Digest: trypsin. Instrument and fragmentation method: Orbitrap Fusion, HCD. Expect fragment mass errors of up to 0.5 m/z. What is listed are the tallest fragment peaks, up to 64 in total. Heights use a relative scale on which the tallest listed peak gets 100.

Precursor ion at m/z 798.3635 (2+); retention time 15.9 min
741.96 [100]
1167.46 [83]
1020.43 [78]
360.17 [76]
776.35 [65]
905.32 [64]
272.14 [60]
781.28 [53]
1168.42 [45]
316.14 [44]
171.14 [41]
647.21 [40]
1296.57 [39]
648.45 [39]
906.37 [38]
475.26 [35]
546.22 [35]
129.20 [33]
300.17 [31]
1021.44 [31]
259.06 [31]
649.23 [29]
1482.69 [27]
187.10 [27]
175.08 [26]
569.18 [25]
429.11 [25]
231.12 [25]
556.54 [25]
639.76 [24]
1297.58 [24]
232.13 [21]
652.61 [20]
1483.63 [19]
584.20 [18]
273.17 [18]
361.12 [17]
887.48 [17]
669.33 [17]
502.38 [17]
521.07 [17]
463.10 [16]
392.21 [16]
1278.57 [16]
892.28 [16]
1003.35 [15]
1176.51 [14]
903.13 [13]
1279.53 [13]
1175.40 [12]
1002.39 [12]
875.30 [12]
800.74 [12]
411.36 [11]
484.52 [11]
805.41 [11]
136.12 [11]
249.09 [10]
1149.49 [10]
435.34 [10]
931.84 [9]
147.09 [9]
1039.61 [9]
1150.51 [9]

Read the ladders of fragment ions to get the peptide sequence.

Precursor: m/z 798.3635; charge: 2+; neutral mass: 1594.712 Da.

The y ladder begins at 19.018 (water plus a proton) and is read from the C-terminus:
y1 147.09: +128.07 = K/Q
y3 360.17: +213.08 = maybe G + R, or N + V; order not shown
y4 475.26: +115.09 = D
y5 546.22: +70.96 = A
y6 647.21: +100.99 = T
y7 776.35: +129.14 = E
y8 905.32: +128.97 = E
y9 1020.43: +115.11 = D
y10 1167.46: +147.03 = F
y11 1296.57: +129.11 = E
y? 1482.69: +186.12 = maybe W, or A + D, or E + G, or S + V; order not shown
What is left from the last y ion to MH+: 113.03 = L/I

b series, read from the N-terminus, starting from a proton (1.007):
b2 171.14: +170.13 = maybe A + V, or G + L/I; order not shown
b3 300.17: +129.03 = E
b4 429.11: +128.94 = E

The complement of y 1482.69 lies 57.10 from b 171.14: G

Reading, N- to C-terminus: LGEEFDEETAD<gap 213.08>(K/Q) (unresolved stretches are given as masses). Each L may be isoleucine.

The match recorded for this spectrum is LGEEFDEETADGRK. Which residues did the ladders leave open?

213.08 Da is GR, whose residues add up to 213.123.
Peptide mass: 1594.711 Da (calculated).

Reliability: 0.99
Fragment assignments: 147.09 -> y1; 171.14 -> b2; 272.14 -> a3; 300.17 -> b3; 360.17 -> y3; 361.12 -> y3+i; 429.11 -> b4; 475.26 -> y4; 546.22 -> y5; 584.20 -> y10(2+); 639.76 -> y11-18(2+); 647.21 -> y6; 741.96 -> y13(2+); 776.35 -> y7; 887.48 -> y8-18; 905.32 -> y8; 906.37 -> y8+i; 1002.39 -> y9-18; 1003.35 -> y9-17; 1020.43 -> y9; 1021.44 -> y9+i; 1149.49 -> y10-18; 1167.46 -> y10; 1168.42 -> y10+i; 1278.57 -> y11-18; 1296.57 -> y11; 1297.58 -> y11+i; 1482.69 -> y13; 1483.63 -> y13+i